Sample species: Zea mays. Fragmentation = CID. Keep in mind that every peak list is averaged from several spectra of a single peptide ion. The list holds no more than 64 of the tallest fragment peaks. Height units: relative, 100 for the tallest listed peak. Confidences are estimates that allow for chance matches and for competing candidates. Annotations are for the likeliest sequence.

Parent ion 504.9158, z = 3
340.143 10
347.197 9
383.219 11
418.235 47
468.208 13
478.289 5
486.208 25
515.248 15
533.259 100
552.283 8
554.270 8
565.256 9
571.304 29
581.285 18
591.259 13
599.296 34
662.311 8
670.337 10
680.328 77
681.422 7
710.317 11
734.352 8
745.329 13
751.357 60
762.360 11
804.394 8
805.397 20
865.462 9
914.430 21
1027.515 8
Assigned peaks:
| m/z | ion |
|---|---|
| 347.20 | y3 +ATR |
| 418.24 | y4 +A |
| 533.26 | y5 +D |
| 680.33 | y6 +F |
| 751.36 | y7 +A |
| 914.43 | y8 +Y |
| 1027.52 | y9 +L |
| 486.21 | b4 |
| 599.30 | b5 +L |
| 762.36 | b6 +Y |
| 515.25 | y5-H2O |
| 662.31 | y6-H2O |
| 734.35 | y7-NH3 |
| 340.14 | b3-NH3 |
| 468.21 | b4-H2O |
| 581.29 | b5-H2O |
| 745.33 | b6-NH3 |
| 571.30 | a5 |
Suggested sequence: ELNELYAFDAATR
Estimated confidence: very high, 99%
Alternatives: -
Chemical formula: C67H101N17O23
Order not fixed by the main ion series: E1-E4, A11-R13